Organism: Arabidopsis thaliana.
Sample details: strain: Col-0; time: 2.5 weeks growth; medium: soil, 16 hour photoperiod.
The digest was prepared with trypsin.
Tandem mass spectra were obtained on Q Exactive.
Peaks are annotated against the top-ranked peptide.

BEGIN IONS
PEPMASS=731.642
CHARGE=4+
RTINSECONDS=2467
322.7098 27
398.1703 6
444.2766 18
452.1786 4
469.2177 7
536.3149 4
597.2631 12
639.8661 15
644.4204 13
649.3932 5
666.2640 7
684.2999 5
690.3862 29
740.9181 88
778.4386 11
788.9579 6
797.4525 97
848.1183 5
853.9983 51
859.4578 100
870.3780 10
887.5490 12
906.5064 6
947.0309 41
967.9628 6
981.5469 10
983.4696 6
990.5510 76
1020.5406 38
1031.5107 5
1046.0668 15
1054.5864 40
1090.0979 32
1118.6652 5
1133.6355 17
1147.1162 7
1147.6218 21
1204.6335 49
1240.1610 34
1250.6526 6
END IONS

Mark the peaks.
y5^2 = 322.7098, internal PADN = 398.1703, y7^2 = 444.2766, internal PADNAQ = 597.2631, y10^2 = 639.8661, y5 = 644.4204, y11^2 = 690.3862, y12^2 = 740.9181, y13^2 = 797.4525, y14^2 = 853.9983, y22^3 = 859.4578, y7 = 887.5490, y15^2 = 947.0309, y16-H2O^2 = 981.5469, y16^2 = 990.5510, y17-NH3^2 = 1046.0668, y17^2 = 1054.5864, y18^2 = 1090.0979, y19^2 = 1147.1162, y20^2 = 1204.6335, y21^2 = 1240.1610

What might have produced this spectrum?
FSLPADNAQSWLLTTYLDKDIRISR
Probability correct: 99%

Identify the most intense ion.
m/z 859.4578 is y22^3: the last 22 residues (PADNAQSWLLTTYLDKDIRISR), charge 3+.

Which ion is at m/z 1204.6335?
Peak at m/z 1204.6335, assigned y20^2: the last 20 residues (DNAQSWLLTTYLDKDIRISR), charge 2+.

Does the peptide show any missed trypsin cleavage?
It contains 2, located after K19 and R22.

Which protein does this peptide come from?
Probable plastid-lipid-associated protein 2, chloroplastic (PAP2, O49629), residues 267 to 291 (shared; other genes: 3).